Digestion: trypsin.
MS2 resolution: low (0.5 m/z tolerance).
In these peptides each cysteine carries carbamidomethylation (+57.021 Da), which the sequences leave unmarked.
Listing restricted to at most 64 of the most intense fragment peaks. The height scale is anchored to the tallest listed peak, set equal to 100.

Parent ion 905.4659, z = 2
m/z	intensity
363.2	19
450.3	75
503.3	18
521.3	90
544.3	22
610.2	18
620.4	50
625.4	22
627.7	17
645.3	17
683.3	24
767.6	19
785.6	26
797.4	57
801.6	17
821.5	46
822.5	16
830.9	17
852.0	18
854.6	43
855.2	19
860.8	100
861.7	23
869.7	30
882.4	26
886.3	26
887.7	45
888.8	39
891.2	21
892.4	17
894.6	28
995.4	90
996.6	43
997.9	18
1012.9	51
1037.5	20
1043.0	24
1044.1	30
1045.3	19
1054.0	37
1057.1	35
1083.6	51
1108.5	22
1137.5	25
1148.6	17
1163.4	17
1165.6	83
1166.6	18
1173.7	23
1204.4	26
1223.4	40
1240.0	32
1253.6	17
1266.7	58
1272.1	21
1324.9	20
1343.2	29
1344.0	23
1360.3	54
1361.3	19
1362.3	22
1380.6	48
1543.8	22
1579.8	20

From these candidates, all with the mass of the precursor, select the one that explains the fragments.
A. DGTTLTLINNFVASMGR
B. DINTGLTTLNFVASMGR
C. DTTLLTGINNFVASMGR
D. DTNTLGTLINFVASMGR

C
Number of matched b and y ions: 8 for A, 6 for B, 13 for C and 7 for D.

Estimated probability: 0.99
Peak labels: 363.2 is y3; 450.3 is y4; 503.3 is y5-H2O; 521.3 is y5; 544.3 is b5; 620.4 is y6; 645.3 is b6; 767.6 is y7; 797.4 is y15++ or b8-H2O; 995.4 is y9; 996.6 is y9 M+1; 1108.5 is y10; 1148.6 is y11-NH3; 1165.6 is y11; 1166.6 is y11 M+1; 1173.7 is b11-NH3; 1266.7 is y12